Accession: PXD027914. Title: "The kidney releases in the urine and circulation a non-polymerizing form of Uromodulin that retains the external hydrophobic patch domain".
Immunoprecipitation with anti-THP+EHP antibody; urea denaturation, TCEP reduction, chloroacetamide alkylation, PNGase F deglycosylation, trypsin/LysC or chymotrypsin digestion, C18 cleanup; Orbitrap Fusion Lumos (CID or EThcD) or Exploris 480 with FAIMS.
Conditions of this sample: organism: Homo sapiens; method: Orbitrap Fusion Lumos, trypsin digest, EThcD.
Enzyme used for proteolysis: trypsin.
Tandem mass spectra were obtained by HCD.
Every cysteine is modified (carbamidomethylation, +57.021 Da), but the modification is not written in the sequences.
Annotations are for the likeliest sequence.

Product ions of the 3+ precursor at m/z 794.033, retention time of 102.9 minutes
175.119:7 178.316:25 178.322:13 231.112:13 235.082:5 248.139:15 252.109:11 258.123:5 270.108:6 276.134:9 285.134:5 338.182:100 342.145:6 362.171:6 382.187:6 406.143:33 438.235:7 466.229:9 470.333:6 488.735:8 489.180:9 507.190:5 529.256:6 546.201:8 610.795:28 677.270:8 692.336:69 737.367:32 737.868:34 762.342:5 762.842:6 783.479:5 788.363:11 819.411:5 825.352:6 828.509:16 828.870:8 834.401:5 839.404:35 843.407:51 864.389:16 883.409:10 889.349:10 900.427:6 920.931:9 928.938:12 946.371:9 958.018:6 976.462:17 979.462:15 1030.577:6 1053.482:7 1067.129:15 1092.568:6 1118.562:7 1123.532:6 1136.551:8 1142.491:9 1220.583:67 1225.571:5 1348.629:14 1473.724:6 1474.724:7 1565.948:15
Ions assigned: y1 (175.119) | a2 (248.139) | b2-H2O (258.123) | internal PDG (270.108) | b2 (276.134) | internal FH (285.134) | y2 (338.182) | internal PFH (382.187) | b3-NH3 (406.143) | internal PDGPV (466.229) | y8^2+ (488.735) | b4-NH3 (507.190) | internal PFHF (529.256) | y10^2+ (610.795) | b6-H2O (677.270) | y6 (692.336) | y13^2+ (737.367) | y13^2+ isotope (737.868) | b14-H2O^2+ (762.342) | b14-H2O^2+ isotope (762.842) | parent-NH3^3+ (788.363) | y15-H2O^2+ (834.401) | y7 (839.404) | y15^2+ (843.407) | b8-H2O (889.349) | y16^2+ (900.427) | b9-H2O (946.371) | y8 (976.462) | y18^2+ (979.462) | y9 (1123.532) | b11-H2O (1142.491) | y10 (1220.583) | y13 (1473.724) | y13 isotope (1474.724)
Call: QFM[Oxidation]TGNPDGPVPFHFPAADYR
Confidence in the match: high
Elemental formula: C109H150N28O31S